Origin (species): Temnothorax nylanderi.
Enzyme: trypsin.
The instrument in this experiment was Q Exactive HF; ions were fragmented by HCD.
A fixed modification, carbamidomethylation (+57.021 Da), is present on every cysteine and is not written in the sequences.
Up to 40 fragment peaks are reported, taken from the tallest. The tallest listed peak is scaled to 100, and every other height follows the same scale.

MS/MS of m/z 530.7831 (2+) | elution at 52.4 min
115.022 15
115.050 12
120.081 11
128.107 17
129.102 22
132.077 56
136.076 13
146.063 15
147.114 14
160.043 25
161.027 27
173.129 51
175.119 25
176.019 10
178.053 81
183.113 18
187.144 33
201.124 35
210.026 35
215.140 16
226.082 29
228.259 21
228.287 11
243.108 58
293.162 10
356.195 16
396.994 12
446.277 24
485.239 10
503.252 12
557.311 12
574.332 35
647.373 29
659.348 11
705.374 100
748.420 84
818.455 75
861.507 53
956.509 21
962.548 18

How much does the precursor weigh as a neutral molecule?
1059.552 Da, where the mass equals 2 times (m/z − 1.00728).

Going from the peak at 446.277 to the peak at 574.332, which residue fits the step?
Taking the difference yields 128.055, in agreement with glutamine (Q), residue mass 128.059.

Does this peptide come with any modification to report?
No, none to report.

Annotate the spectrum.
ion	m/z
y1	175.12
y4	446.28
y5	574.33
y6	705.37
y7	818.46
b2	243.11
b3	356.20
y5-NH3	557.31
b2-NH3	226.08

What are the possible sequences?
  NQIMQSLAR (confidence 99%)

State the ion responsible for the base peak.
Peak at m/z 705.374, assigned y6: the last 6 residues (MQSLAR), charge 1+.

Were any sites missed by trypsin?
Zero.

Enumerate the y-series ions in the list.
y1, y4, y5, y6 and y7.

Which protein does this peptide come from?
Vitellogenin-2-like (LOC112466671, A0A6J1R8W1, Temnothorax curvispinosus), residues 52 to 60; it is shared, with other genes numbering 1.